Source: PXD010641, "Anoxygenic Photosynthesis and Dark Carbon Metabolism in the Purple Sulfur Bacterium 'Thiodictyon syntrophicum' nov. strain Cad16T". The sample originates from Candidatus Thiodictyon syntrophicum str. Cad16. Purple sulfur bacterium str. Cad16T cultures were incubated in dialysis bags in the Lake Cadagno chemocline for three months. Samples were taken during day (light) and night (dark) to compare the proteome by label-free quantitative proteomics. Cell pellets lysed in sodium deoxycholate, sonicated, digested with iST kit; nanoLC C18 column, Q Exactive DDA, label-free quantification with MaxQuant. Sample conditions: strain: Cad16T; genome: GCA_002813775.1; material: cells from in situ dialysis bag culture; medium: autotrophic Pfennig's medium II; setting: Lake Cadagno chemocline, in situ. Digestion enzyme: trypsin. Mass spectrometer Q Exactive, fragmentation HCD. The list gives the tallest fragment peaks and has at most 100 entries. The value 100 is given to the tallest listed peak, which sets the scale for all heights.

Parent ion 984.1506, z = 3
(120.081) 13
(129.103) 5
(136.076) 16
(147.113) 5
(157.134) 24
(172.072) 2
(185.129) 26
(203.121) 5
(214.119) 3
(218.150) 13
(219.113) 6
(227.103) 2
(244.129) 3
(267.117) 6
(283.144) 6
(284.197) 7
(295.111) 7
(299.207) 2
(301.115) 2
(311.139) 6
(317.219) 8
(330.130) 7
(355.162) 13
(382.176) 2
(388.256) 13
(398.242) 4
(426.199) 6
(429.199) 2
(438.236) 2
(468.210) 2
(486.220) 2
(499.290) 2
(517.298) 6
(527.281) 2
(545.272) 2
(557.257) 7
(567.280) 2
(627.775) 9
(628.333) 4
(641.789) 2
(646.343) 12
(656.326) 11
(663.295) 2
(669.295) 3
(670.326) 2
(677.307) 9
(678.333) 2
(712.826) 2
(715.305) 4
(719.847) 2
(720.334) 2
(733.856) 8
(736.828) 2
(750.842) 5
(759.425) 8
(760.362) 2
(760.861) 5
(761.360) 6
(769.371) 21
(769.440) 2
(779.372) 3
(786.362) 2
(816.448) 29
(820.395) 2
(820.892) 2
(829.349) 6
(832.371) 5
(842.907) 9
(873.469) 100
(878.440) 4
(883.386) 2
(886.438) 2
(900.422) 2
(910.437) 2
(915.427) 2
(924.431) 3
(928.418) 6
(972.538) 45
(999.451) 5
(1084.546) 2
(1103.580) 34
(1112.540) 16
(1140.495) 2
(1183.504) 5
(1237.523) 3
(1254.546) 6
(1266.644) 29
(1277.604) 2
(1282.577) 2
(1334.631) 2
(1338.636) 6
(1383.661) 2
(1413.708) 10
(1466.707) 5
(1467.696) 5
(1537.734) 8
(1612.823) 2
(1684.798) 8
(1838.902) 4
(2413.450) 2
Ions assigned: 147.113 [y1 +K]; 218.150 [y2 +A]; 317.219 [y3 +V]; 388.256 [y4 +A]; 517.298 [y5 +E]; 646.343 [y6 +E]; 759.425 [y7 +I]; 816.448 [y8 +G]; 873.469 [y9 +G]; 972.538 [y10 +V]; 1103.580 [y11 +M]; 1266.644 [y12 +Y]; 1413.708 [y13 +F]; 1838.902 [y17]; 1383.661 [y25++]; 185.129 [b2 +AI]; 284.197 [b3 +V]; 398.242 [b4 +N]; 999.451 [b9]; 1112.540 [b10 +L]; 1338.636 [b12 +PE]; 1466.707 [b13 +Q]; 733.856 [b13++]; 1537.734 [b14 +A]; 769.371 [b14++]; 1684.798 [b15 +F]; 842.907 [b15++]; 924.431 [b16++ +Y]; 129.103 [y1-H2O]; 299.207 [y3-H2O]; 499.290 [y5-H2O]; 628.333 [y6-H2O]; 438.236 [b5-NH3]; 567.280 [b6-NH3]; 760.362 [b14-H2O++]; 760.861 [b14-NH3++]; 915.427 [b16-H2O++]; 157.134 [a2]; 1084.546 [a10]; 172.072 [int NG]; 214.119 [int VN]; 219.113 [int AF]; 227.103 [int PE]; 267.117 [int YM-CO]; 283.144 [int FY-CO]; 295.111 [int YM]; 301.115 [int NGE]; 311.139 [int FY]; 330.130 [int EEA]; 355.162 [int PEQ]; 382.176 [int AFY]; 426.199 [int PEQA]; 429.199 [int GIEE]; 120.081 [imm(F)]; 136.076 [imm(Y)]; 761.360 [b14-NH3++ isotope]
Top candidate: AIVNGEYDHLPEQAFYMVGGIEEAVAK
How sure: 0.99
Monoisotopic mass: 2949.4219 Da
Mass error: +2.7 ppm
Cleavages seen: 20 of 26
From protein: ATP synthase subunit beta (atpD, A0A2K8UHI3)
Observed mass: 2949.430 Da